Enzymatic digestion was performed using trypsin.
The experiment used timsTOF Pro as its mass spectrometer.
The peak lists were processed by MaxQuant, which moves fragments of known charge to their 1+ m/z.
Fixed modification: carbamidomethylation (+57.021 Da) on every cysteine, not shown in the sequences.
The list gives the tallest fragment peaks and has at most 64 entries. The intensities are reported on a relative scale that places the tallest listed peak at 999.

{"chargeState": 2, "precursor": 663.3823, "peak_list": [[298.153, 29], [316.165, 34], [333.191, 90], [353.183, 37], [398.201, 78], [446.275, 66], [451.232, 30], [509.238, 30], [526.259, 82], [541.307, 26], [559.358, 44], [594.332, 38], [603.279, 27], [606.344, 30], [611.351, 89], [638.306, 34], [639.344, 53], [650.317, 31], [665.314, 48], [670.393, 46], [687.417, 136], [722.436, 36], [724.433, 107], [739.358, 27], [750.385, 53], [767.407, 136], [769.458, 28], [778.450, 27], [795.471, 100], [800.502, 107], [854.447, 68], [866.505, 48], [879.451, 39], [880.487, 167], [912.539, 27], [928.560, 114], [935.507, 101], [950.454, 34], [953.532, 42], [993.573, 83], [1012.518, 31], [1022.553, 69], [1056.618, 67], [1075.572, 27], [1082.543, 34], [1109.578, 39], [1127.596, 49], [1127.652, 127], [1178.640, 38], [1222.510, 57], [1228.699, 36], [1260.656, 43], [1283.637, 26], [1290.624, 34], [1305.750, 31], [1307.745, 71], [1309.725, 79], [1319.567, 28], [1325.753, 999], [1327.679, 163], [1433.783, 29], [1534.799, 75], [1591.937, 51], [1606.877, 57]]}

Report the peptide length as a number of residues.
Its length is 11 residues.

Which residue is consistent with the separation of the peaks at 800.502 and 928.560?
The peaks are 128.058 apart, matching glutamine (Q) with residue mass 128.059.

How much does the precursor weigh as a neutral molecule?
A neutral mass of 1324.750 Da follows from (m/z − 1.00728) × 2.

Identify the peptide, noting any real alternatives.
PTAQQLQILWK
Posterior probability: 99%
Other possibilities: none

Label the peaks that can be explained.
316.165: y(2)-NH3; 333.191: y(2); 398.201: b(4); 446.275: y(3); 509.238: b(5)-NH3; 526.259: b(5); 559.358: y(4); 606.344: y(10)-NH3^2+; 611.351: a(6); 639.344: b(6); 670.393: y(5)-NH3; 687.417: y(5); 767.407: b(7); 800.502: y(6); 880.487: b(8); 928.560: y(7); 993.573: b(9); 1056.618: y(8); 1127.652: y(9); 1228.699: y(10); 1325.753: prec

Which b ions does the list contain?
b4, b5, b6, b7, b8 and b9.